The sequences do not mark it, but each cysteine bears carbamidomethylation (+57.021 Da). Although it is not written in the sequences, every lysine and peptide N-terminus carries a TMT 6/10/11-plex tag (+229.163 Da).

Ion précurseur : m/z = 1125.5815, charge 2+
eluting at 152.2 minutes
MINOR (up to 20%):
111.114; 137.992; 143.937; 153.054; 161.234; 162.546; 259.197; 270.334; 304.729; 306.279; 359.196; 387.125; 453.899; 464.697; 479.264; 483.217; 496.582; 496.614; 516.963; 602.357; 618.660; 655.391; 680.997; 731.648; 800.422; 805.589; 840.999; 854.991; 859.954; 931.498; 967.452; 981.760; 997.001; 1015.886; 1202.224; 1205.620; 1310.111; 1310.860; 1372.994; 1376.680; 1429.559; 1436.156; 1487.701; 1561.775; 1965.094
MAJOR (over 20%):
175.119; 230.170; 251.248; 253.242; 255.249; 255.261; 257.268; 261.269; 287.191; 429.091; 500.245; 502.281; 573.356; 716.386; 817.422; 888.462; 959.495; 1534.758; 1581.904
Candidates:
#1 GTGGVDTAAVGGVFDISNLDR - strong
Elemental formula: C93[13C]4H157N26[15N]O34
Calculated monoisotopic mass: 2249.1491 Da
Error: -0.3 ppm
Explained intensity: 22%
Bonds covered: 6 of 20
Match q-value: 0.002
Protein: Creatine kinase U-type, mitochondrial (A0A3Q2DYS4)
Residues: 353-373
Species: Cyprinodon variegatus
Precursor neutral mass: 2249.148 Da
Order taken from the database: T2-G4, V5-T7, V10-D20
Identified fragments:
175.119 → y1
230.170 → tag ion
888.462 → b8
817.422 → b7
959.495 → b9
502.281 → b4
287.191 → b1
500.245 → y4-NH3
259.197 → a1
931.498 → a9

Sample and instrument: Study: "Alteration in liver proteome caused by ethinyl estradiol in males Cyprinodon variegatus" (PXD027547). Species sampled: Cyprinodon variegatus. The sample: run type: fraction series; material: liver; sex: male; TMT mix: 5 ethinyl estradiol 100 ng/L pools and 5 solvent control (DMSO) pools; time: 7 days exposure. For digestion, trypsin was used. Instrument = LTQ Orbitrap Elite.